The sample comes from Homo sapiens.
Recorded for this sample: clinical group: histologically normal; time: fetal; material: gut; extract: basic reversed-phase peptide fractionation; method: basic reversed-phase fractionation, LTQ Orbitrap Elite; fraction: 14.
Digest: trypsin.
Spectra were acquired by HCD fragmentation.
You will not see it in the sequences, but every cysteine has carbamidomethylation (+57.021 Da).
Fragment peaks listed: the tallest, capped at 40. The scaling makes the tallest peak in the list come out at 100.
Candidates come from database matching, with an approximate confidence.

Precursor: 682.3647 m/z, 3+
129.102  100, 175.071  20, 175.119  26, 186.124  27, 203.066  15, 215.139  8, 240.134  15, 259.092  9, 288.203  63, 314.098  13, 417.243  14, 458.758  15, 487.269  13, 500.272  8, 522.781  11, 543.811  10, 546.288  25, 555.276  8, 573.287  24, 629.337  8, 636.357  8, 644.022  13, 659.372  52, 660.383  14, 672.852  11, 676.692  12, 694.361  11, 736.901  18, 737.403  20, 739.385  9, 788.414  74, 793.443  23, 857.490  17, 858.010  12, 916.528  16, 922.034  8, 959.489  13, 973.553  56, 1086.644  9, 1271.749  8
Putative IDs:
1) DSEKLKEEIGKELEELR, very high
Mods: none
Monoisotopic mass: 2044.0688 Da
Bonds covered: 15 of 16
Protein: Apolipoprotein A-IV (APOA4, P06727)
Location: 94-110
Organism: Homo sapiens
Neutral mass: 2044.072 Da
Stretches of unproven order: none
Peak assignments: 175.071 is a2, 175.119 is y1, 186.124 is int GK, 203.066 is b2, 259.092 is int EE, 288.203 is y2, 314.098 is b3-18, 417.243 is y3, 458.758 is y7(2+), 487.269 is y8(2+), 500.272 is int LKEE, 543.811 is y9(2+), 546.288 is y4, 555.276 is b5-18, 573.287 is b5, 629.337 is b11(2+), 644.022 is y16(3+), 659.372 is y5, 672.852 is y11(2+), 676.692 is prec-17(3+), 736.901 is y12(2+), 737.403 is y12(2+) iso1, 788.414 is y6, 793.443 is y13(2+), 857.490 is y14(2+)